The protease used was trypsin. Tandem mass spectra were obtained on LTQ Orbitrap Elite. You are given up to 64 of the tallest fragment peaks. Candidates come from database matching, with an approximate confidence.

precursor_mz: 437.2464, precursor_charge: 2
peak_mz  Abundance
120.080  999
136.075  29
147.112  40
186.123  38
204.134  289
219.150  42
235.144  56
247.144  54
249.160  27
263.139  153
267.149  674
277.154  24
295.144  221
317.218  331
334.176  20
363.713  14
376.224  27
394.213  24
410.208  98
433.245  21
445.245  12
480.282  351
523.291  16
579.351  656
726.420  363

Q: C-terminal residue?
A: It is lysine (K).

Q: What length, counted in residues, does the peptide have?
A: The peptide is 7 residues long.

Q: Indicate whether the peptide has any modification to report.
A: Negative.

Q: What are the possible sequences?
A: FFVYLGK
ID confidence: high

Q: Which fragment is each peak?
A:
m/z 120.080: imm F
m/z 267.149: a_2
m/z 579.351: y_5
m/z 726.420: y_6
m/z 480.282: y_4
m/z 317.218: y_3
m/z 204.134: y_2
m/z 295.144: b_2
m/z 263.139: int(VY)
m/z 410.208: int(FVY)
m/z 235.144: int(VY-CO)
m/z 247.144: int(FV)
m/z 219.150: int(FV-CO)
m/z 147.112: y_1
m/z 186.123: y_2-H2O
m/z 136.075: imm Y
m/z 376.224: int(VYL)
m/z 249.160: int(YL-CO)
m/z 277.154: int(YL)
m/z 394.213: b_3
m/z 433.245: int(VYLG)
m/z 334.176: int(YLG)
m/z 523.291: int(FVYL)
m/z 363.713: y_6(2+)